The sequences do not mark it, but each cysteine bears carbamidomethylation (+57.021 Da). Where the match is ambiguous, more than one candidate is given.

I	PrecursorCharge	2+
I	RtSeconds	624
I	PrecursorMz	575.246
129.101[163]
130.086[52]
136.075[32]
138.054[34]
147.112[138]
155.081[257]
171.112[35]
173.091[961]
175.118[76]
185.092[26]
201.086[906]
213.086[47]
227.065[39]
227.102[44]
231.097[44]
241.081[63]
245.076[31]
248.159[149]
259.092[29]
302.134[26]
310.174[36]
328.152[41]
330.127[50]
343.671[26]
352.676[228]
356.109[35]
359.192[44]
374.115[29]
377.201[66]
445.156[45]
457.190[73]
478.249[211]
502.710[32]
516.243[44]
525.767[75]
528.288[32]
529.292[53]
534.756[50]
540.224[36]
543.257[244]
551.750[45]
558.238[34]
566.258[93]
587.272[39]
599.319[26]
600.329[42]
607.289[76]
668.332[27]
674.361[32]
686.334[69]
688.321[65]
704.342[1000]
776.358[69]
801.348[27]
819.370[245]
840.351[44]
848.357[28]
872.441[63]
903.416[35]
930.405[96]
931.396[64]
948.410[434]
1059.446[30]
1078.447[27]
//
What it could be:
* AETCTAPEDR, near certain
Molecular formula: C44H72N14O20S
Calculated mass: 1148.4768 Da
Explained intensity: 31%
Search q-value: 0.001
Species: Caenorhabditis elegans
Order not shown by the fragments: P7-D9
Identified fragments:
  175.12 y1 +R
  516.24 y4 +PED
  587.27 y5 +A
  688.32 y6 +T
  848.36 y7 +C
  1078.45 y9 +ET
  201.09 b2 +AE
  302.13 b3 +T
  931.40 y8-H2O
  173.09 a2

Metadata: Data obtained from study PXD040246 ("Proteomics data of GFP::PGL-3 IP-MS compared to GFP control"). The sample under study is from Caenorhabditis elegans. Experimental condition: material: embryos; treatment: heat stress (26 °C); extract: GFP-Trap immunoprecipitation. The sample was digested using trypsin. The fragmentation method was HCD, and the measurements were made on Orbitrap Exploris 480.